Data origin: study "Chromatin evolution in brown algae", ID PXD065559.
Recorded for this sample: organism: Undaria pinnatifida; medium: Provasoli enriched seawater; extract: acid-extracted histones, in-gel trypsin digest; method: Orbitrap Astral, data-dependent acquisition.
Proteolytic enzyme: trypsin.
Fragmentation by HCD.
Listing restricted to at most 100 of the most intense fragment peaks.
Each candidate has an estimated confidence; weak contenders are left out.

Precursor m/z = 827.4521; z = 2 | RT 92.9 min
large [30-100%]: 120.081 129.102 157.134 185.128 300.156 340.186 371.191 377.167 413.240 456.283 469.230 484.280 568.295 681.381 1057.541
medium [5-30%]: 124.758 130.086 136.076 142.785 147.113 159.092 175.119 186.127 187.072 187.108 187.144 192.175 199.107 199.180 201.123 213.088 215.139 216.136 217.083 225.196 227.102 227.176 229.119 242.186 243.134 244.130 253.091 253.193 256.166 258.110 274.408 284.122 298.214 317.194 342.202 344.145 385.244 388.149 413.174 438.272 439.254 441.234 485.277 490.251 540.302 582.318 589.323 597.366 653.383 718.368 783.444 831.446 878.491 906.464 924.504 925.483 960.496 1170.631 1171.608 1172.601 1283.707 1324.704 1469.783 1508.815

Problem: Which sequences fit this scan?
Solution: AIADLLPEIEVIKDD
Reliability: 99%
Lower-ranked matches: none in contention

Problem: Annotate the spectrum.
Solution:
568.295 int. PEIEV
157.134 a2
1057.541 y9
371.191 b4
185.128 b2
484.280 b5
300.156 int. IAD
469.230 int. PEIE
681.381 int. PEIEVI
413.240 int. IADL
456.283 a5
377.167 y3
340.186 int. LPE
490.251 y4
439.254 int. DLLP
342.202 int. DLL
1170.631 y10
256.166 b3
718.368 y6
1283.707 y11
1469.783 y13
831.446 y7
589.323 y5
597.366 b6
960.496 y8

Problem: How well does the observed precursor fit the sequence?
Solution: By calculation the m/z is 827.4509, which means an error of +1.4 ppm.

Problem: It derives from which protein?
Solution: Mg-protoporphyrin IX chelatase (chlI, A0A0R6LUL4, Undaria pinnatifida), residues 57 to 71; it is shared, with other genes numbering 2.